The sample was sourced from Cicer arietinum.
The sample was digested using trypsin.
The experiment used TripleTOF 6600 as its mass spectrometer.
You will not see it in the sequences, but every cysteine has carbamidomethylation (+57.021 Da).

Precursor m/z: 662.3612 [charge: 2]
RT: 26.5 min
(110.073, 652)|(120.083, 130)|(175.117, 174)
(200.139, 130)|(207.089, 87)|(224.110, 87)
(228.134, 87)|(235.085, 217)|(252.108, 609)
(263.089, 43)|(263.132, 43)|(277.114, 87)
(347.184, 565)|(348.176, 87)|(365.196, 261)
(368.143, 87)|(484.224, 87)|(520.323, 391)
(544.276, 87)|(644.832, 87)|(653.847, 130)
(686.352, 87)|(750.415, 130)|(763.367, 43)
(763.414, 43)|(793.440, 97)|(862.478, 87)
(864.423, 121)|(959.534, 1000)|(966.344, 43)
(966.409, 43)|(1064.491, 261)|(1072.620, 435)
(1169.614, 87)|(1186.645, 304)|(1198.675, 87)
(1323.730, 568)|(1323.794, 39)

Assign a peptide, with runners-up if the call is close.
HNLPVQDFVVR
Conf.: 0.99

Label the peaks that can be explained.
959.534 = y8, 110.073 = imm. H, 252.108 = b2, 347.184 = b3-18, 1072.620 = y9, 520.323 = y4, 1186.645 = y10, 365.196 = b3, 235.085 = b2-17, 175.117 = y1, 120.083 = imm. F, 200.139 = internal NL-28, 653.847 = precursor-17(2+), 224.110 = a2, 228.134 = internal NL, 686.352 = internal PVQDFV, 862.478 = y7, 1169.614 = y10-17, 763.414 = y6

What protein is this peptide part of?
Probable aspartyl aminopeptidase (LOC101500969, A0A1S2Y7P2), residues 404 to 414.

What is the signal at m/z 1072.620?
What appears at m/z 1072.620 is y9, namely the last 9 residues (LPVQDFVVR), charge 1+.

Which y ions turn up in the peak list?
y1, y4, y6, y7, y8, y9 and y10.

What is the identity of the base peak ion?
Peak m/z 959.534 -> y8: the last 8 residues (PVQDFVVR), charge 1+.